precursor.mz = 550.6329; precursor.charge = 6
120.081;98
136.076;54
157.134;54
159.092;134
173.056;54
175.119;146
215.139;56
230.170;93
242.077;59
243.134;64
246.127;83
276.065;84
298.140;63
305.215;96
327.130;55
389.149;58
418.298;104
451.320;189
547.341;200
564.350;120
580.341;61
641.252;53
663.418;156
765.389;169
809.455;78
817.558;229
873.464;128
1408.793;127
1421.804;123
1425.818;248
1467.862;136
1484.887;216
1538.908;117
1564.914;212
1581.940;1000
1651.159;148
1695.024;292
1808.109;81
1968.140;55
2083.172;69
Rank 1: DGSASGTTLLEALDC[+57.0215]ILPPTRPTDK[+304.2071]PLR, good
Formula: C136[13C]7H241N37[15N]2O47S; Theoretical neutral mass: 3297.7563 Da; Explained intensity: 52%; Bonds covered: 9 of 27; Order not shown by the fragments: D1-G2, S3-L13, P19-D24, K25-L27
Fragment ions:
- b(2), 173.06
- y(1), 175.12
- int(TL), 215.14
- b(3)-H2O, 242.08
- int(LE), 243.13
- int(DC[+57.0215]), 276.07
- cleaved tag, 305.22
- int(LDC[+57.0215]), 389.15
- y(4), 817.56
- y(10)-NH3, 1467.86
- y(10), 1484.89
- y(11)-NH3, 1564.91
- y(11), 1581.94
- y(12), 1695.02
- y(13), 1808.11
- y(14), 1968.14
- y(15), 2083.17

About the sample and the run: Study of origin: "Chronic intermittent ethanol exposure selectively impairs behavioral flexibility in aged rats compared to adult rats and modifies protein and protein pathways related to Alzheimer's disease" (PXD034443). Material from Rattus norvegicus was analysed. Sample details: material: hippocampus; time: young adult (8 weeks old at start); tmt mix: ethanol gavage and water gavage rats; fraction: 6. Digested with trypsin. The instrument used was Q Exactive HF.